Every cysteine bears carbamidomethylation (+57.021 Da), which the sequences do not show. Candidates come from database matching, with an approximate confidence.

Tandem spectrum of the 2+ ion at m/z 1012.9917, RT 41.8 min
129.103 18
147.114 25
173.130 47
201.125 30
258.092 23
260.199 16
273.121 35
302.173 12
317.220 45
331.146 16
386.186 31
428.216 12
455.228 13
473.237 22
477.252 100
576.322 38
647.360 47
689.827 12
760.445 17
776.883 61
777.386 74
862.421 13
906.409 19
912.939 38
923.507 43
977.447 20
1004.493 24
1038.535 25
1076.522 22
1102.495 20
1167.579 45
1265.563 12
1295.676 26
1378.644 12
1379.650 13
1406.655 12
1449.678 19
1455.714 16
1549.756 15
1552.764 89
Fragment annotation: 147.114 y(1) +K, 260.199 y(2) +L, 317.220 y(3) +G, 477.252 y(4) +C, 576.322 y(5) +V, 647.360 y(6) +A, 760.445 y(7) +L, 923.507 y(8) +Y, 1038.535 y(9) +D, 1167.579 y(10) +E, 1295.676 y(11) +K, 1455.714 y(12) +C, 1552.764 y(13) +P, 776.883 y(13)^2, 862.421 y(15)^2 +GN, 912.939 y(16)^2 +T, 201.125 b(2) +SL, 302.173 b(3) +T, 473.237 b(5) +GN, 1102.495 b(10), 1265.563 b(11) +Y, 1378.644 b(12) +L, 689.827 b(12)^2, 1449.678 b(13) +A, 129.103 y(1)-18, 455.228 b(5)-18, 173.130 a(2), 1004.493 precursor-17^2, 258.092 PC internal, 273.121 TGN internal, 331.146 AVC internal, 386.186 PCK internal, 777.386 y(13)^2+i, 1379.650 b(12)+i
Putative peptide: SLTGNPCKEDYLAVCGLK
Certainty: 0.99
Mods: only the fixed ones
Error: -0.9 ppm
Bond coverage: 15 of 17
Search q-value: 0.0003
Precursor neutral mass: 2023.969 Da
Peptide ends: one end was not made by the enzyme

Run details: The peptides result from digestion with trypsin. Spectra from Orbitrap Exploris 480, fragmentation method HCD.